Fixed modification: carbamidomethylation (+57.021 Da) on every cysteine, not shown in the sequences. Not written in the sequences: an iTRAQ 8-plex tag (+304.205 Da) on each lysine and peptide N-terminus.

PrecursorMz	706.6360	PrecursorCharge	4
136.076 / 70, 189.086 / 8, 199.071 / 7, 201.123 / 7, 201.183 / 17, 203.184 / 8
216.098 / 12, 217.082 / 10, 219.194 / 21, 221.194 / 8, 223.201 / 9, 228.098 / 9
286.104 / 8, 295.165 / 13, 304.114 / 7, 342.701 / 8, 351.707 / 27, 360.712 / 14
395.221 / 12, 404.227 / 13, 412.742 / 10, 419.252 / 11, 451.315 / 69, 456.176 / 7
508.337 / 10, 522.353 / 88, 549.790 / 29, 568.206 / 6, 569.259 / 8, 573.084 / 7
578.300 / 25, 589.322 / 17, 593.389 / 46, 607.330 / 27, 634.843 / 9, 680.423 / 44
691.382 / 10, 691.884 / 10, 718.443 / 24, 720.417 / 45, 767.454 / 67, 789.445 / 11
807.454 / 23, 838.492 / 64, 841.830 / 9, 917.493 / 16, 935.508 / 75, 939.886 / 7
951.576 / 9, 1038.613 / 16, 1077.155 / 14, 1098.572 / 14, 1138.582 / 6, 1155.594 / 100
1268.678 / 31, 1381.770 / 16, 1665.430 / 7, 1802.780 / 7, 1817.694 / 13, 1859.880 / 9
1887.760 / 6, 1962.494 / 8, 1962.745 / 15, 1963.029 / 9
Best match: NSTLSQYGILSTSESIASSAAK (high)
Mods: only the fixed ones; Elemental formula: C107[13C]14H203N31[15N]2O43; Calculated monoisotopic mass: 2822.5123 Da; Matched intensity: 69%; Measured neutral mass: 2822.515 Da; Stretches of unproven order: S2-T3, S11-E14
Labelled peaks:
b8+: 1155.59
y2+: 522.35
b6+: 935.51
imm. Y: 136.08
y1+: 451.32
y5+: 767.45
y6+: 838.49
y3+: 593.39
b4+: 720.42
y4+: 680.42
b9+: 1268.68
b3+: 607.33
b5+: 807.45
b3-H2O+: 589.32
b10+: 1381.77
b6-H2O+: 917.49
y8+: 1038.61
b7+: 1098.57
SQ internal: 216.10
b1+: 419.25
b5-H2O+: 789.45
SE internal: 217.08
y7+: 951.58
SES-H2O internal: 286.10
ST internal: 189.09
SE-H2O internal: 199.07
LS internal: 201.12
SES internal: 304.11

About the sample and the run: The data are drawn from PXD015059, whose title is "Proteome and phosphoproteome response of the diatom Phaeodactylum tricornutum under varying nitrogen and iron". Sample species: Phaeodactylum tricornutum. Recorded for this sample: material: cells; fraction: fraction 1. Which instrument? LTQ Orbitrap Velos.